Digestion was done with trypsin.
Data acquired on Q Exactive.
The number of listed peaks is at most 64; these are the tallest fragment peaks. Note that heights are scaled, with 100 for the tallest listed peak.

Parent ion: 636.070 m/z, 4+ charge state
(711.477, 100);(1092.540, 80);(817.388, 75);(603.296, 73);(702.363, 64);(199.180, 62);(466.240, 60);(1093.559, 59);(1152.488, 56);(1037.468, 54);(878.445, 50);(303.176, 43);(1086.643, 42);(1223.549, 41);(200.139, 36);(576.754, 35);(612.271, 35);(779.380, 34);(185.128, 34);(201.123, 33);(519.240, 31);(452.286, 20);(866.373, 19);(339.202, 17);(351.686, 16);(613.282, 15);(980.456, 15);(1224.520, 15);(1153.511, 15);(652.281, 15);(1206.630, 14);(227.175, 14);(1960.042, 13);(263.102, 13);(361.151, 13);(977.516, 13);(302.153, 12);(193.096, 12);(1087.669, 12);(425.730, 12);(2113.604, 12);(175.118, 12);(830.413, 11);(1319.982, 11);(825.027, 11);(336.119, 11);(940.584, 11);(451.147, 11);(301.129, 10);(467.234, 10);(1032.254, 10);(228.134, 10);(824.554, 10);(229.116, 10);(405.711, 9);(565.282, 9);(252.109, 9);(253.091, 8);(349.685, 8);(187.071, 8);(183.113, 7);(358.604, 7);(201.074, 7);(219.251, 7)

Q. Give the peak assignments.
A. 175.118 is y1 | 185.128 is int(LA) | 187.071 is int(AD) | 199.180 is a2 | 201.123 is int(DI-CO) | 227.175 is b2 | 229.116 is int(DI) | 252.109 is int(HN) | 253.091 is int(DH) | 301.129 is int(HY) | 302.153 is y5++ | 303.176 is y3 | 336.119 is int(DGY) | 351.686 is y6++ | 451.147 is int(DGYD) | 466.240 is y4 | 519.240 is y9++ | 576.754 is y10++ | 603.296 is y5 | 612.271 is y11++ | 702.363 is y6 | 779.380 is b6 | 817.388 is y7 | 878.445 is b7 | 977.516 is b8 | 980.456 is y8 | 1037.468 is y9 | 1092.540 is b9 | 1152.488 is y10 | 1223.549 is y11

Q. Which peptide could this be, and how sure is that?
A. LLWDHNVVDILADGYDVHYGAR
Est. probability: 99%
Close rivals: nothing close